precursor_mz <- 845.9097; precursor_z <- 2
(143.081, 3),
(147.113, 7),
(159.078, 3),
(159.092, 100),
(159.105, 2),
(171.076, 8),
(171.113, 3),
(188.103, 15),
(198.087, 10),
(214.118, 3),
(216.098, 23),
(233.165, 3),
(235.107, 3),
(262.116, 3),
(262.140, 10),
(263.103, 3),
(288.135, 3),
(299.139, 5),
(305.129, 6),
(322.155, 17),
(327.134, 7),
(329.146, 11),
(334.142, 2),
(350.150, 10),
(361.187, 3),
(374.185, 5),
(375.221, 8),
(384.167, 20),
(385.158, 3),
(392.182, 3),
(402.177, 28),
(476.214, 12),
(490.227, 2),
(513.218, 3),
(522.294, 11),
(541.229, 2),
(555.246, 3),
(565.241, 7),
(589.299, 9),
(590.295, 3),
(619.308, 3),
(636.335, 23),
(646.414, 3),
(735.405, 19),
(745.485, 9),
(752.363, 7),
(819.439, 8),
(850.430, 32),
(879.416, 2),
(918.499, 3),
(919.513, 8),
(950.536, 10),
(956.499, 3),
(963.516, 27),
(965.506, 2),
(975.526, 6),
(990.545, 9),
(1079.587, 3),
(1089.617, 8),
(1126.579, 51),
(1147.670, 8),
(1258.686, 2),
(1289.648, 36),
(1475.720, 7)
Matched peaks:
y1: 147.113
y2: 262.140
y3: 375.221
y4: 522.294
y5: 636.335
y6: 735.405
y7: 850.430
y8: 963.516
y9: 1126.579
y10: 1289.648
y11: 1475.720
b2: 216.098
b3: 402.177
b4: 565.241
y5-NH3: 619.308
b2-H2O: 198.087
b3-H2O: 384.167
a2: 188.103
a3: 374.185
internal VN: 214.118
internal TW: 288.135
internal YY-CO: 299.139
internal WY-CO: 322.155
internal YY: 327.134
internal DVN: 329.146
internal WY: 350.150
internal VNF: 361.187
internal YID: 392.182
internal DVNF: 476.214
internal NFID: 490.227
internal YYID: 555.246
immonium W: 159.092
Assignment: NTWYYIDVNFIDK
Est. probability: 0.99
Chemical formula: C81H111N17O23; Theoretical neutral mass: 1689.8039 Da; Precursor mass error: +0.6 ppm; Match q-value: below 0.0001; Observed mass: 1689.805 Da; Residues whose order the peaks leave open: N1-T2

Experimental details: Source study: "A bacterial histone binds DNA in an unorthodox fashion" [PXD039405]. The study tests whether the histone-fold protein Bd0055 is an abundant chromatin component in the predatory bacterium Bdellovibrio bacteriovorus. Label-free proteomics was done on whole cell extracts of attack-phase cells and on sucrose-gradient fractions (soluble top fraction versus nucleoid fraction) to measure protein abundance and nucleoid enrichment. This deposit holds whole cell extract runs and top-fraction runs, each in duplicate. Protease used: trypsin. For these spectra the fragmentation method was HCD.